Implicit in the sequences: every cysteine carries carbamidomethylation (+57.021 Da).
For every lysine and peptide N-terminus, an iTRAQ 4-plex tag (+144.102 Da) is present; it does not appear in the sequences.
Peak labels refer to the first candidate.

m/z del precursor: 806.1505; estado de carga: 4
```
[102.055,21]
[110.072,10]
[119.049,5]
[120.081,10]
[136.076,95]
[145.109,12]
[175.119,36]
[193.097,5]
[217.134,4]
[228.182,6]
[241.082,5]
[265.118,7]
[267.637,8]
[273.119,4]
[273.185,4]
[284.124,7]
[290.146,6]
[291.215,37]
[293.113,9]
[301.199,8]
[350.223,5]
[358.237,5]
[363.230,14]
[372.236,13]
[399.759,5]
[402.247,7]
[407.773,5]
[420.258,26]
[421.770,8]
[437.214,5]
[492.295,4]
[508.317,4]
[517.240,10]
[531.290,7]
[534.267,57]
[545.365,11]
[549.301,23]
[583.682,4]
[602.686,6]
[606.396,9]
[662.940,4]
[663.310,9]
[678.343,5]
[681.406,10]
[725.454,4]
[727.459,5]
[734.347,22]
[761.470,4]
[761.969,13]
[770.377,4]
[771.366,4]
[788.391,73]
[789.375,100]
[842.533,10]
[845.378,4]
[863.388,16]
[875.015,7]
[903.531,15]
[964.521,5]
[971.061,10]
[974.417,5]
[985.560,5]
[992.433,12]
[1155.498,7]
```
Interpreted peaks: 175.119 = y1, 290.146 = y2, 437.214 = y3, 534.267 = y4, 267.637 = y4 2+, 663.310 = y5, 734.347 = y6, 863.388 = y7, 992.433 = y8, 1155.498 = y9, 545.365 = b2, 273.185 = b2 2+, 372.236 = b4 2+, 842.533 = b5, 421.770 = b5 2+, 606.396 = b7 2+, 662.940 = b8 2+, 727.459 = b9 2+, 273.119 = y2-NH3, 517.240 = y4-NH3, 845.378 = y7-H2O, 974.417 = y8-H2O, 725.454 = b4-H2O, 363.230 = b4-H2O 2+, 761.969 = b10-H3PO4 2+, 875.015 = b12-H3PO4 2+, 903.531 = b13-H3PO4 2+, 265.118 = int YE-CO, 284.124 = int PEG, 293.113 = int YE, 102.055 = immonium E, 120.081 = immonium F, 136.076 = immonium Y, 145.109 = whole tag
Possible identities:
1) KQPTVPKIES(ph)PEGYYEEAEPFDR (99%)
Formula: C134[13C]9H218N32[15N]3O47P
Calculated monoisotopic mass: 3220.5695 Da
Precursor error: +1.1 ppm
Matched intensity: 54%
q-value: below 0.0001
Observed mass: 3220.573 Da

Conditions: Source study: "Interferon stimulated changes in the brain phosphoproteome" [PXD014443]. The sample comes from Mus musculus. Sample details: material: primary astrocytes; extract: singly phosphorylated peptides; fraction: 2. The digest was prepared with trypsin. Instrument: Q Exactive.